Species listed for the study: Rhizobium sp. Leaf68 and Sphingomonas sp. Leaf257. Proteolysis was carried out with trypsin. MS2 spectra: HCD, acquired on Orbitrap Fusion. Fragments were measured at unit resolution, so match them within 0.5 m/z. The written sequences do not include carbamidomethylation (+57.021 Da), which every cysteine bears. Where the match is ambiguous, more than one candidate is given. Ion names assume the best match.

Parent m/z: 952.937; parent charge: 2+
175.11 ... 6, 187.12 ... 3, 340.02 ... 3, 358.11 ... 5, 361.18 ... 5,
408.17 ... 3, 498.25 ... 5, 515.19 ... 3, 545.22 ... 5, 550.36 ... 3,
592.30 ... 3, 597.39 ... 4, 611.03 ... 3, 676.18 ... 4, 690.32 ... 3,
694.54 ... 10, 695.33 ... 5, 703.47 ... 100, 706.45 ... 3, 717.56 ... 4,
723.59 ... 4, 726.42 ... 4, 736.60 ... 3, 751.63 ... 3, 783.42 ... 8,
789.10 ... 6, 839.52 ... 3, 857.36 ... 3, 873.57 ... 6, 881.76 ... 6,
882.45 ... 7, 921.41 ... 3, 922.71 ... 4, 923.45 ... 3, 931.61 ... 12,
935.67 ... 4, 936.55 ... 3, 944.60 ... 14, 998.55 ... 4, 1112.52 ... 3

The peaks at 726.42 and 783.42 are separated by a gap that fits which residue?
Observed difference: 57.00. Matching residue: glycine (G). Residue mass: 57.02.

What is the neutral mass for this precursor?
1903.859 Da, the result of (m/z minus 1.00728) times 2.

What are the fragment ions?
y1 at 175.11; y3 at 361.18; y4 at 498.25; y6 at 726.42; y7 at 783.42; y9 at 998.55; y10 at 1112.52; y13²⁺ at 703.47; y15²⁺ at 789.10; b6 at 597.39; a4 at 358.11; b7 or y13-H2O²⁺ at 694.54

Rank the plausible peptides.
#1 [+43.0058]-VGEGNPPVNNTGPMHGER (90%)

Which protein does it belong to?
Ubiquinol oxidase polypeptide II (cyoA, A0ABU5LKU7, Sphingomonas sanguinis), residues 325 to 342; it is shared, with other genes numbering 2.

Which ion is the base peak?
At m/z 703.47: y13²⁺, corresponding to the last 13 residues (PPVNNTGPMHGER), charge 2+.

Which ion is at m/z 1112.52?
The ion observed at m/z 1112.52 is y10. It represents the last 10 residues (NNTGPMHGER), charge 1+.

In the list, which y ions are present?
y1, y3, y4, y6, y7, y9, y10, y13 and y15.